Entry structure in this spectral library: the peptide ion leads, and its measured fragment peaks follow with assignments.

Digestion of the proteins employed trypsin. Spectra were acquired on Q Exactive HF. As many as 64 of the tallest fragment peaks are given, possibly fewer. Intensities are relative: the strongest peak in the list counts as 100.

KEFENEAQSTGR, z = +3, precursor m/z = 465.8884
101.072	19	immonium Q
102.056	41	immonium E
110.072	7	?
112.087	4	immonium R-NH3
115.087	4	?
120.081	10	immonium F
129.103	28	?
130.050	6	?
136.076	8	?
147.113	6	?
155.082	4	?
157.098	4	?
158.093	12	y1-NH3
167.093	10	?
175.119	17	y1
178.061	8	?
183.077	5	?
195.088	39	?
200.103	7	int AQ
215.114	10	y2-NH3
216.098	4	int QS
226.083	8	int EN-H2O
232.141	21	y2
240.135	12	b2-H2O
244.093	9	int EN
248.120	4	?
249.125	4	int EF-CO
258.145	7	b2
265.638	13	y5-H2O²⁺
277.118	7	int EF
293.135	4	?
294.156	9	?
310.103	5	?
333.188	24	y3
380.662	4	b6-NH3²⁺
389.174	5	b6²⁺
403.193	4	y4-NH3
405.213	14	b3
420.220	100	y4
448.208	4	?
513.241	7	?
516.246	5	b4-H2O
520.204	4	int EFEN
530.268	20	y5-H2O
531.251	37	y5-NH3
534.256	15	b4
548.279	87	y5
584.279	4	?
613.259	6	?
619.315	23	y6
631.273	26	b5-NH3
637.294	21	?
648.298	21	b5
673.292	4	?
674.347	4	?
708.316	4	?
736.361	26	?
742.303	4	?
749.346	6	a6
759.331	5	b6-H2O
760.315	15	b6-NH3
777.341	37	b6
831.352	5	b7-NH3
848.379	10	b7
ID confidence: 99%

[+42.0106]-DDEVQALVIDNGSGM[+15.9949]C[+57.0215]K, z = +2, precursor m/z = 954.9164
120.081	6	?
129.102	7	y1-H2O
136.076	10	?
147.113	5	y1
175.120	4	?
183.149	7	?
213.160	5	?
215.066	12	?
242.150	5	?
245.077	17	a2
286.140	4	?
307.143	11	y2
333.192	4	?
342.094	7	?
344.109	30	?
355.233	6	?
360.103	24	?
441.126	9	?
459.135	86	?
459.170	7	?
511.201	12	y4
530.208	13	?
540.193	9	?
558.204	88	?
558.253	5	?
584.244	4	?
591.255	7	y6-CH4SO
598.235	4	y5
611.227	4	b5-H2O
629.240	100	b5
655.251	17	y6
700.277	65	b6
705.296	4	y7-CH4SO
706.288	5	?
752.266	4	y7-NH3
769.293	8	y7
770.281	14	?
777.186	4	?
813.360	14	b7
820.327	7	y8-CH4SO
821.306	8	?
884.326	17	y8
885.310	15	?
914.479	4	?
933.404	14	y9-CH4SO
934.398	15	?
997.405	28	y9
998.397	30	?
1032.471	11	y10-CH4SO
1096.472	26	y10
1145.550	6	?
1181.584	5	?
1209.549	11	y11
1210.544	12	y11 M+1
1216.588	5	y12-CH4SO
1280.584	10	y12
1281.583	14	y12 M+1
1288.623	7	?
1351.629	10	?
1352.630	12	?
1381.704	7	?
1441.704	5	?
1452.731	5	?
1702.000	4	?
ID confidence: 99%

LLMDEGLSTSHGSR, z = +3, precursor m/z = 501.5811
102.056	15	immonium E
104.053	25	immonium M
110.072	11	immonium H
120.081	15	?
129.103	37	?
130.087	12	?
136.076	14	?
143.082	9	?
143.118	12	?
147.113	29	?
159.092	19	?
169.134	29	?
171.077	12	?
175.119	15	y1
185.165	11	?
187.144	8	?
188.103	15	?
197.129	17	?
199.181	100	a2
201.124	14	int LS
213.160	24	?
215.139	19	?
216.098	11	?
217.082	11	int DE-CO
217.137	36	int LM-CO
219.080	9	int MD-CO
226.119	8	?
227.176	34	b2
243.134	9	?
244.166	13	?
245.077	13	int DE
245.132	9	int LM
247.075	22	int MD
261.156	14	?
299.172	8	?
302.099	25	int DEG
319.173	14	y3
366.175	9	y7²⁺
390.200	9	?
390.234	10	?
394.223	10	?
433.139	8	int MDEG
443.262	17	?
451.228	16	y9²⁺
456.231	15	y4
489.266	16	?
503.317	8	?
506.743	12	y10-H2O²⁺
515.750	10	y10²⁺
518.229	8	?
543.264	21	y5
573.260	18	y11²⁺
602.351	24	?
632.365	8	?
638.783	16	y12²⁺
644.311	25	y6
731.342	72	y7
761.405	13	?
776.380	21	?
788.430	23	?
844.427	13	y8
901.447	36	y9
1030.490	11	y10
1145.513	14	y11
ID confidence: 99%